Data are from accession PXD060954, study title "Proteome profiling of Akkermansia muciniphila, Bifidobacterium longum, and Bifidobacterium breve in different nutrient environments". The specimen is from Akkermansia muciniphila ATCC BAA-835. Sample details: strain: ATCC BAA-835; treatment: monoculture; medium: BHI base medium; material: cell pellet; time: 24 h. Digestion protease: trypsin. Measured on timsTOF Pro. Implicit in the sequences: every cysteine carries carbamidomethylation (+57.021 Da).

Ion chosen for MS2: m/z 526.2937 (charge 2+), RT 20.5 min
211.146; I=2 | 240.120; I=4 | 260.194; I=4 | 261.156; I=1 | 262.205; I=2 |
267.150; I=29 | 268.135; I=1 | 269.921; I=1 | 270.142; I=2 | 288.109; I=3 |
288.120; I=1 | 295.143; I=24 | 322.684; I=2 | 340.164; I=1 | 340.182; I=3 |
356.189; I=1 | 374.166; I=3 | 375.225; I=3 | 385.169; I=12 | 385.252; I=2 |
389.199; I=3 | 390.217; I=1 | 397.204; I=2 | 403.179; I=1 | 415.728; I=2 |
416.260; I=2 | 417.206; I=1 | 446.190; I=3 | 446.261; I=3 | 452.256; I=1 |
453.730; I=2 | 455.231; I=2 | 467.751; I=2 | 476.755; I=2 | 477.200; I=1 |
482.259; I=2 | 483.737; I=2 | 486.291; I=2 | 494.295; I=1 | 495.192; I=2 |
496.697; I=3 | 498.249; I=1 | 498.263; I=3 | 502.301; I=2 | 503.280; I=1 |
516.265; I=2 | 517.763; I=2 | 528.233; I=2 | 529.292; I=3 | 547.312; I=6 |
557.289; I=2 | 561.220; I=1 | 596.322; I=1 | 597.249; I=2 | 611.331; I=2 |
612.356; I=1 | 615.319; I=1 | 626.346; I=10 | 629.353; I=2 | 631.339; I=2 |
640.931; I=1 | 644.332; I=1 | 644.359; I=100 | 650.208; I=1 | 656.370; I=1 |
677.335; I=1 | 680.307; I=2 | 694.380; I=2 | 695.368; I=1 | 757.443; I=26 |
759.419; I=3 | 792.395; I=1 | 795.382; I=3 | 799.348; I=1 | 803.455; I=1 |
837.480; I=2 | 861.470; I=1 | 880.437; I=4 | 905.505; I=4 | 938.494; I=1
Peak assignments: y6 = 644.36, a2 = 267.15, y7 = 757.44, b2 = 295.14, internal-PTAD = 385.17, y6-H2O = 626.35, y5 = 547.31, y2 = 260.19, y5-H2O = 529.29, y4 = 446.26, y3 = 375.23, internal-IP = 211.15, y6(2+) = 322.68, b3-H2O = 390.22, internal-TAD = 288.12, b7 = 792.40
First choice: FFIPTADLK
ID confidence: very high, 99%
Not ruled out: -
Modified residues: none | Elemental formula: C52H78N10O13 | Calculated monoisotopic mass: 1050.5750 Da | Error: -2.0 ppm | Explained intensity: 65% | Precursor neutral mass: 1050.573 Da | Stretches of unproven order: L8-K9